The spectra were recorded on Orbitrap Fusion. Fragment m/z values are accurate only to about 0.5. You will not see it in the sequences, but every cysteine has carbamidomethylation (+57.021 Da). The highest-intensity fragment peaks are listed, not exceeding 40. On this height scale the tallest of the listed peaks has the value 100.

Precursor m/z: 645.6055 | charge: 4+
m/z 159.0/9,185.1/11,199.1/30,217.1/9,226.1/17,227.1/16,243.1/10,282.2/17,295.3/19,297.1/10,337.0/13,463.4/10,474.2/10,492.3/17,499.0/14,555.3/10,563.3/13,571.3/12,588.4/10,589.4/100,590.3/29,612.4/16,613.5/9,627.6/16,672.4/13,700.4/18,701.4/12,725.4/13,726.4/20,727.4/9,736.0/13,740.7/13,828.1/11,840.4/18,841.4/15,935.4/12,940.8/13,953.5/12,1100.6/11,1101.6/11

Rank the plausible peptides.
LLAHQHPQAINQQFLNHPPIPR[+10.0083], probability 0.99

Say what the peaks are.
185.1 = y1 | 282.2 = y2 | 492.3 = y4 | 589.4 = y5 | 295.3 = y5²⁺ | 726.4 = y6 | 840.4 = y7 | 953.5 = y8 | 1100.6 = y9 | 736.0 = y12²⁺ | 828.1 = y14²⁺ | 940.8 = y16²⁺ | 627.6 = y16³⁺ | 563.3 = b5 | 700.4 = b6 | 463.4 = b8²⁺ | 499.0 = b9²⁺ | 555.3 = b10²⁺ | 612.4 = b11²⁺ | 740.7 = b13²⁺ | 474.2 = y4-H2O | 571.3 = y5-H2O | 199.1 = a2 | 672.4 = a6 | 590.3 = y5 iso1 | 727.4 = y6 iso1

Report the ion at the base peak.
The peak at m/z 589.4 is y5: the last 5 residues (PPIPR), charge 1+.

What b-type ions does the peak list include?
b5, b6, b8, b9, b10, b11 and b13.